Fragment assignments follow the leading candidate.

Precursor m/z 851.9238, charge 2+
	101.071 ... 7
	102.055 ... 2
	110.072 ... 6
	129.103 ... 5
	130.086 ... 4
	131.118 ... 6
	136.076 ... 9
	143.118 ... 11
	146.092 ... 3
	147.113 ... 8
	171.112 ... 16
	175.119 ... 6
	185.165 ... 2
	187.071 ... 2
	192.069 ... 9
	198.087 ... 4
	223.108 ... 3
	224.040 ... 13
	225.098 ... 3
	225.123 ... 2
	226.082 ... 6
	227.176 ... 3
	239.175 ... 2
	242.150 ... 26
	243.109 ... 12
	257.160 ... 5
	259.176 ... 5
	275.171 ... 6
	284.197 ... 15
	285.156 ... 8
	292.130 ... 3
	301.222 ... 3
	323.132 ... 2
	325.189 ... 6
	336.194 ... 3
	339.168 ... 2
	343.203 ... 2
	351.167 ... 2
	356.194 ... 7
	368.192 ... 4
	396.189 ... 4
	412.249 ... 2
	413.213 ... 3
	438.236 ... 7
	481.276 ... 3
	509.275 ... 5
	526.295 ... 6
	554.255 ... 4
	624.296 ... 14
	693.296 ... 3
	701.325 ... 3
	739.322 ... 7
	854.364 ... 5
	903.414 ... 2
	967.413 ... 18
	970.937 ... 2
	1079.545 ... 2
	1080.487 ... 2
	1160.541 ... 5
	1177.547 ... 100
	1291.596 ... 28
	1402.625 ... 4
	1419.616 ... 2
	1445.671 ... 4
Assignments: 147.113 -> y1, 275.171 -> y2, 438.236 -> y3, 624.296 -> y5, 739.322 -> y6, 967.413 -> y8, 1080.487 -> y9, 1177.547 -> y10, 1291.596 -> y11, 171.112 -> b2, 284.197 -> b3, 412.249 -> b4, 526.295 -> b5, 1079.545 -> b10, 129.103 -> y1-H2O, 130.086 -> y1-NH3, 257.160 -> y2-H2O, 1160.541 -> y10-NH3, 1402.625 -> y12-NH3, 701.325 -> y12-H2O^2+, 509.275 -> b5-NH3, 143.118 -> a2, 187.071 -> GE internal, 227.176 -> LI internal, 242.150 -> IQ internal, 243.109 -> QN internal, 292.130 -> YQ internal, 325.189 -> NPL internal, 356.194 -> IQN internal, 554.255 -> PLNND internal, 101.071 -> imm(Q), 102.055 -> imm(E), 136.076 -> imm(Y)
Candidate: GLIQNPLNNDGEYQK
Probability correct: 99%
Matched intensity: 74%; Bonds covered: 11 of 14; Taxon: Bacillus subtilis; Neutral mass: 1701.833 Da; Residues the ladder does not order: G1-L2, G11-E12

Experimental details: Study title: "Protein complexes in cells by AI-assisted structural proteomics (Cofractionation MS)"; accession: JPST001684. The sample is from Bacillus subtilis subsp. subtilis str. 168. Sample details: strain: 168. The protease here was trypsin. Measured on Q Exactive.